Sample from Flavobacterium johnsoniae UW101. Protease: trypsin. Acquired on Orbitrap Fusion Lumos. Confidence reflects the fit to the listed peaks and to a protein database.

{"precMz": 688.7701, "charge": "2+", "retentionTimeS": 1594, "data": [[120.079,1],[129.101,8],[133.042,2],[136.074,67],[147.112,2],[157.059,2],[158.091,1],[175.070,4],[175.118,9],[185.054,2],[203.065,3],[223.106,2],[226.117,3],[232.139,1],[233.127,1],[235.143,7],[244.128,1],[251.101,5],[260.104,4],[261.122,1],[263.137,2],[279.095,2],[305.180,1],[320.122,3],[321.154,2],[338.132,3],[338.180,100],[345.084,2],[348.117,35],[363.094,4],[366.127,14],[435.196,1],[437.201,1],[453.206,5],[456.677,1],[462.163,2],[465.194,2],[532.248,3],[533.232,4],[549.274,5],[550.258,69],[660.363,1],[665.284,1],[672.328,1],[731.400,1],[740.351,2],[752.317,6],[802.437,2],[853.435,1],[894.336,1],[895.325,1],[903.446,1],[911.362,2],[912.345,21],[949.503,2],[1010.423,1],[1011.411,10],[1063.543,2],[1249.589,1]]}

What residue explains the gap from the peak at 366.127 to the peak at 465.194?
The spacing comes out at 99.067. That corresponds to valine (V), residue mass 99.068.

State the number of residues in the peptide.
A total of 11 residues.

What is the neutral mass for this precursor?
That works out to 1375.526 Da: (m/z − 1.00728) × 2.

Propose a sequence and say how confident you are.
DSYVC[+57.0215]SDPN[+0.9840]YR
Confidence: almost certain, 99%

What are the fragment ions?
y1 = 175.118, y2 = 338.180, y3 = 453.206, y4 = 550.258, y5 = 665.284, y6 = 752.317, y7 = 912.345, y7(2+) = 456.677, y8 = 1011.411, b2 = 203.065, b3 = 366.127, b4 = 465.194, y1-17 = 158.091, y2-17 = 321.154, y3-18 = 435.196, y4-18 = 532.248, y4-17 = 533.232, y7-18 = 894.336, y7-17 = 895.325, b2-18 = 185.054, b3-18 = 348.117, a2 = 175.070, a3 = 338.132, a4 = 437.201, internal-SY-28 = 223.106, internal-YV-28 = 235.143, internal-SY = 251.101, internal-VC[+57.0215] = 260.104, internal-YV = 263.137, internal-N[+0.9840]Y = 279.095, internal-C[+57.0215]SD-18 = 345.084, internal-C[+57.0215]SD = 363.094, internal-VC[+57.0215]SD = 462.163, imm(C(cam)) = 133.042, imm(Y) = 136.074

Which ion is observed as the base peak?
Peak m/z 338.180 -> y2: the last 2 residues (YR), charge 1+.